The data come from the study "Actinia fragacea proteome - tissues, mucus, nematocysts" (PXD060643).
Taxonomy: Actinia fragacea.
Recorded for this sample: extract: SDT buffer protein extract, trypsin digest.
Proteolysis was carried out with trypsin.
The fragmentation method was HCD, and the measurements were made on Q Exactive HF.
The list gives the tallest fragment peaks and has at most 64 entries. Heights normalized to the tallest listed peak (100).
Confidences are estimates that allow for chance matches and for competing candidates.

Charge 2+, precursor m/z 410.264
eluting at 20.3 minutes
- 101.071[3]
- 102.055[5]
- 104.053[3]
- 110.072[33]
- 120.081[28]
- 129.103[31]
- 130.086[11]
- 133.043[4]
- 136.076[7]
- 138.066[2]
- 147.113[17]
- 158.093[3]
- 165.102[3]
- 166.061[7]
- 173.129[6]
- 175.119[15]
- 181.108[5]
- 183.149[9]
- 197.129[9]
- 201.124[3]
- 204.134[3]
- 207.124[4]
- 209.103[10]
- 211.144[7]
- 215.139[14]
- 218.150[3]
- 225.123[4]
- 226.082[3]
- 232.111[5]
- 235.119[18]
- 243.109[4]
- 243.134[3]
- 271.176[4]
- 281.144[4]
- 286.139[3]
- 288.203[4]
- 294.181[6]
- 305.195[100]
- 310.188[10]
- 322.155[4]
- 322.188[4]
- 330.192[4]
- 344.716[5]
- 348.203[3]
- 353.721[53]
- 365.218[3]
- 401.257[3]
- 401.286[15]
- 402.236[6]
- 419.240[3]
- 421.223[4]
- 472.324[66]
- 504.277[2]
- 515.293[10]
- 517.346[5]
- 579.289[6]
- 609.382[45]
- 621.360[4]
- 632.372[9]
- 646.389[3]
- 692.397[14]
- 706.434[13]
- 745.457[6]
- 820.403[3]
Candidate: HAPLLIR (good)
Modified residues: none | Intensity explained: 13% | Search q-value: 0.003 | Neutral mass: 818.513 Da | Residues the ladder does not order: H1-A2, P3-L4
Fragment annotation: 110.07 -> imm(H); 158.09 -> y1-NH3; 175.12 -> y1; 181.11 -> a2; 209.10 -> b2; 271.18 -> y2-NH3; 288.20 -> y2; 401.26 -> p-H2O 2+; 401.29 -> y3; 419.24 -> b4